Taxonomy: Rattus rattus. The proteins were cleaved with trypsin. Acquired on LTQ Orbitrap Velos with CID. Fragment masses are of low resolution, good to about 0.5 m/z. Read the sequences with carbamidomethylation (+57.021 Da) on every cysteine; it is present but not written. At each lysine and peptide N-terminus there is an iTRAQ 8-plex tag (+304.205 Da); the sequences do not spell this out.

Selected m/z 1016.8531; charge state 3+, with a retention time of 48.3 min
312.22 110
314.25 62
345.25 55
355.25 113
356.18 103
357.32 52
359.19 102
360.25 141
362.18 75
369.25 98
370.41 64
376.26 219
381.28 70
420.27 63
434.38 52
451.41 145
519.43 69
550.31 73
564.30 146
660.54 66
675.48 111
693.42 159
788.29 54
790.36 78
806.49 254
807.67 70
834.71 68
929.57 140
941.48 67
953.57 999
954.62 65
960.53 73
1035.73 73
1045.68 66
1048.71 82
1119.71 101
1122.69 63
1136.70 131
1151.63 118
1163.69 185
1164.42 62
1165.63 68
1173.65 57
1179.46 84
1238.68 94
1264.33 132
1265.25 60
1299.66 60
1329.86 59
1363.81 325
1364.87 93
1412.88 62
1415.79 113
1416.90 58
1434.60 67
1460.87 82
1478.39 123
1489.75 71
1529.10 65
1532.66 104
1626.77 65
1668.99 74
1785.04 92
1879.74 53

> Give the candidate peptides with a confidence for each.
1. DVSSLFPDVVNCM[+15.9949]QTDNLELK (0.98)

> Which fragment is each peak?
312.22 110 none
314.25 62 none
345.25 55 none
355.25 113 none
356.18 103 none
357.32 52 none
359.19 102 none
360.25 141 none
362.18 75 none
369.25 98 none
370.41 64 none
376.26 219 none
381.28 70 none
420.27 63 b1+
434.38 52 y1-NH3+
451.41 145 y1+
519.43 69 b2+
550.31 73 none
564.30 146 y2+
660.54 66 none
675.48 111 y3-H2O+ or b4-H2O+
693.42 159 y3+ or b4+
788.29 54 none
790.36 78 none
806.49 254 y4+ or b5+
807.67 70 none
834.71 68 none
929.57 140 none
941.48 67 none
953.57 999 b6+
954.62 65 b6+ M+1
960.53 73 none
1035.73 73 y6+
1045.68 66 none
1048.71 82 y15++
1119.71 101 y7-NH3+
1122.69 63 none
1136.70 131 y7+
1151.63 118 none
1163.69 185 none
1164.42 62 none
1165.63 68 b8+
1173.65 57 none
1179.46 84 none
1238.68 94 none
1264.33 132 none
1265.25 60 none
1299.66 60 b20++
1329.86 59 none
1363.81 325 b10+
1364.87 93 b10+ M+1
1412.88 62 none
1415.79 113 none
1416.90 58 none
1434.60 67 none
1460.87 82 b11-NH3+
1478.39 123 none
1489.75 71 none
1529.10 65 none
1532.66 104 none
1626.77 65 none
1668.99 74 none
1785.04 92 y12+ or b13+
1879.74 53 none

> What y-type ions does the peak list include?
y1, y2, y6, y7 and y15.

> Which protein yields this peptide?
AP-2 complex subunit beta (Ap2b1, P62944, Rattus norvegicus), residues 46 to 66.

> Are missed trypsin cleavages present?
Zero.